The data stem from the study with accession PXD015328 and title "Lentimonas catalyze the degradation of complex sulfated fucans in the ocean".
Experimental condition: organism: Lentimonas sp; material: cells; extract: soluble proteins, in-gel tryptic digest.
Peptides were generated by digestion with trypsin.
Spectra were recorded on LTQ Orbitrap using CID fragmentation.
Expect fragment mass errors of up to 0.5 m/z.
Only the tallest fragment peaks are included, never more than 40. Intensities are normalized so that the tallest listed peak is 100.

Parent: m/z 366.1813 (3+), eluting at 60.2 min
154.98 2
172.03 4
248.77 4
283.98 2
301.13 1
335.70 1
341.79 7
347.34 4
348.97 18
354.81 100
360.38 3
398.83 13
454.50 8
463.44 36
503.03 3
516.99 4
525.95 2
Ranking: {"GNENWLHAR": 0.99}
Modified residues: none | Elemental formula: C47H69N17O14 | Theoretical neutral mass: 1095.5210 Da | Mass error: +1.0 ppm | Matched intensity: 43% | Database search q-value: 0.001
Peak labels: 172.03 [b2], 248.77 [y4^2], 301.13 [b3], 341.79 [y5^2], 347.34 [y8^3], 348.97 [b6-H2O^2], 360.38 [prec-H2O^3], 398.83 [y6^2], 463.44 [y7^2]